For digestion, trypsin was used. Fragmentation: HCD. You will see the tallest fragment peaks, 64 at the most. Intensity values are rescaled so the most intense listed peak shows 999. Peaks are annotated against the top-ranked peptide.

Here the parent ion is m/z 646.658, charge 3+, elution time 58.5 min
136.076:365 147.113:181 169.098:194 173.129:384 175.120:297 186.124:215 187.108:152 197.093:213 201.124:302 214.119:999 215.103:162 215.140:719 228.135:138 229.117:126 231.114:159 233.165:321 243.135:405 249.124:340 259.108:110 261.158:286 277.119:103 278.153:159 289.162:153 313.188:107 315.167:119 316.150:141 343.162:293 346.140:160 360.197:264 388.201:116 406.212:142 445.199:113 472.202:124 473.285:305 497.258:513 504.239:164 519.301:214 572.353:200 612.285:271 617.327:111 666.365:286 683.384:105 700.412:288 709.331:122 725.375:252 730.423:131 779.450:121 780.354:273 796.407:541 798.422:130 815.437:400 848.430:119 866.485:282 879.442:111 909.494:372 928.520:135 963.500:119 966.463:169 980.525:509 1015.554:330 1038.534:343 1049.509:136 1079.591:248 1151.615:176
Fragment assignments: 175.120 = y1+ | 215.140 = a2+ | 243.135 = b2+ | 289.162 = y2+ | 316.150 = SDI internal | 343.162 = DIN internal | 360.197 = y3+ | 445.199 = b4+ | 472.202 = NDLE internal | 497.258 = y4+ | 612.285 = y5+ | 725.375 = y6+ | 796.407 = y7+ | 848.430 = y15++ | 909.494 = y8+ | 1038.534 = y9+ | 1151.615 = y10+
Likeliest peptide: LESDINDLEIALDHANR (confidence 0.99)
Mods: none | Formula: C81H132N24O31 | Monoisotopic mass: 1936.9490 Da | Explained intensity: 33% | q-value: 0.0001 | Stretches of unproven order: L1-E2, S3-D4, I5-D7